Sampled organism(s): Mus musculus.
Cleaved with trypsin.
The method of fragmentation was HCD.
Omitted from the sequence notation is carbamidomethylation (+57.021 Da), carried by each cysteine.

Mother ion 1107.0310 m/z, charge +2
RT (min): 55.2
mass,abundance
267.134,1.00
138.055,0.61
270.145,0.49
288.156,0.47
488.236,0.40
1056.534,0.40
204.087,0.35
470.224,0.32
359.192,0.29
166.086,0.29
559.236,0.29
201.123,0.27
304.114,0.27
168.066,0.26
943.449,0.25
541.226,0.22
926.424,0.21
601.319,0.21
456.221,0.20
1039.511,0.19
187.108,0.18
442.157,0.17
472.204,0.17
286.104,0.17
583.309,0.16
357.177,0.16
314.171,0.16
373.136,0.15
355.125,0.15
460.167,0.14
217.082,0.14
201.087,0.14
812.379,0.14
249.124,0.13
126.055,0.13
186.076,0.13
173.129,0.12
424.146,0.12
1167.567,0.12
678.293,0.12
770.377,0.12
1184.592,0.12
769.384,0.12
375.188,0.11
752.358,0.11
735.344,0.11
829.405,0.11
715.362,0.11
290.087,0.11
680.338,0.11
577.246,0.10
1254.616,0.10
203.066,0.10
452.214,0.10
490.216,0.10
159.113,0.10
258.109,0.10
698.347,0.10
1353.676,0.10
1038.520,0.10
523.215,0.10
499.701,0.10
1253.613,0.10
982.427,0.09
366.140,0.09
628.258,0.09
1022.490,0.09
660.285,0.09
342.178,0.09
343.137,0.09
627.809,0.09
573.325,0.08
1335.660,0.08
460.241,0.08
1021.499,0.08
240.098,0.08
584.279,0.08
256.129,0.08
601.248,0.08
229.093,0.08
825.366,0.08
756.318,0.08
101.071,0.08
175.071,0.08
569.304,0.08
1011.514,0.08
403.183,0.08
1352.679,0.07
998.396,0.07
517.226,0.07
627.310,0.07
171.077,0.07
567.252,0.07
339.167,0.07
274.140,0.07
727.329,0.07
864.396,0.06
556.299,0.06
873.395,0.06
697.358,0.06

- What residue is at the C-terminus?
  Phenylalanine (F).

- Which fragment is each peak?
  101.071 imm(Q); 159.113 SV-CO internal; 166.086 y1; 173.129 SI-CO internal; 175.071 b2; 187.108 SV internal; 201.087 AE internal; 201.123 SI internal; 203.066 SD internal; 217.082 DT internal; 229.093 NN internal; 249.124 y2-H2O; 256.129 SVS-H2O internal; 267.134 y2; 270.145 b3-H2O; 274.140 SVS internal; 286.104 SDT-H2O internal; 288.156 b3; 304.114 SDT internal; 314.171 IAE internal; 339.167 ELN-H2O internal; 342.178 LNN internal; 343.137 NNN internal; 357.177 ELN internal; 359.192 b4; 375.188 TSSV internal; 403.183 VSDT internal; 456.221 LNNN internal; 460.241 a5; 470.224 b5-H2O; 488.236 b5; 573.325 a6; 583.309 b6-H2O; 601.319 b6; 697.358 b7-H2O; 715.362 b7; 812.379 b8-NH3; 825.366 y8-H2O; 829.405 b8; 926.424 b9-NH3; 943.449 b9; 1038.520 b10-H2O; 1039.511 b10-NH3; 1056.534 b10; 1167.567 b11-NH3; 1184.592 b11; 1253.613 b12-H2O; 1254.616 b12-H2O 13C; 1352.679 b13-H2O; 1353.676 b13-NH3

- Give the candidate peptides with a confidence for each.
  SSIAELNNNIQSVSDTSSVTF [confident]

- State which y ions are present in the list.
  y1 and y2.

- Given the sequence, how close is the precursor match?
  Expected m/z 1107.0320; deviation -0.9 ppm.

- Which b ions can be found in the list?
  b2, b3, b4, b5, b6, b7, b8, b9, b10 and b11.

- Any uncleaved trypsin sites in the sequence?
  No.